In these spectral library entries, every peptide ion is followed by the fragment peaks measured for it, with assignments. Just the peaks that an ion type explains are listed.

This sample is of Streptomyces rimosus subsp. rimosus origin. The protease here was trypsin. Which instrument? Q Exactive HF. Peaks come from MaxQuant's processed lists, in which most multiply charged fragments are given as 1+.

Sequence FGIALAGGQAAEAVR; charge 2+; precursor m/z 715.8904
101.072 56 immonium Q
120.081 147 immonium F
143.118 42 int GI-CO
157.134 83 int IA-CO
171.113 54 int GI
175.120 186 y1
185.129 113 int IA
205.098 96 b2
242.150 138 int GIA
256.165 33 int ALA
300.155 35 int EAV
313.189 44 int ALAG
318.182 284 b3
345.227 75 y3
355.237 33 int GIAL
361.226 70 a4
389.219 219 b4
502.306 33 b5
545.311 59 y5
616.345 103 y6
744.404 57 y7
801.425 181 y8
858.444 895 y9
912.457 35 y10-NH3
929.482 999 y10
1042.567 439 y11
1113.605 296 y12
Confidence: almost certain

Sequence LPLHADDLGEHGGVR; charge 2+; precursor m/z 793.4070
110.072 231 immonium H
175.119 60 y1
181.109 15 int HA-CO
183.150 108 a2
209.104 73 int HA
211.144 150 b2
223.156 21 int LH-CO
251.151 55 int LH
306.218 63 b3-H2O
322.188 25 int LHA
324.129 22 int HAD
324.229 18 b3
348.204 64 int PLH
388.231 56 y4
419.241 33 int PLHA
433.293 79 a4
439.157 32 int HADD
461.287 100 b4
504.332 23 a5
525.290 133 y5
532.325 45 b5
534.272 23 int PLHAD
647.354 36 b6
649.296 18 int PLHADD
654.331 24 y6
711.353 136 y7
762.380 77 b7
784.400 62 precursor-H2O^2
824.437 216 y8
939.466 171 y9
1037.465 16 y10-NH3
1054.492 306 y10
1061.526 27 b10
1107.509 31 y11-H2O
1125.530 615 y11
1244.575 69 y12-H2O
1262.589 999 y12
1375.673 309 y13
1454.712 40 y14-H2O
1472.725 443 y14
1585.809 945 precursor
Confidence: almost certain

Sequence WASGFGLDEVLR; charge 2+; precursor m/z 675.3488
159.092 444 immonium W
175.120 171 y1
177.103 41 int GF-CO
185.165 85 int VL-CO
205.097 32 int GF
213.160 50 int VL
230.130 248 a2
258.125 192 b2
288.203 35 y2
292.129 35 int SGF
345.156 60 b3
387.271 37 y3
516.316 144 y4
631.343 163 y5
744.431 79 y6
801.448 489 y7
948.519 170 y8
1005.539 335 y9
1074.566 46 y10-H2O
1092.572 999 y10
1145.599 33 y11-H2O
1163.610 363 y11
Confidence: almost certain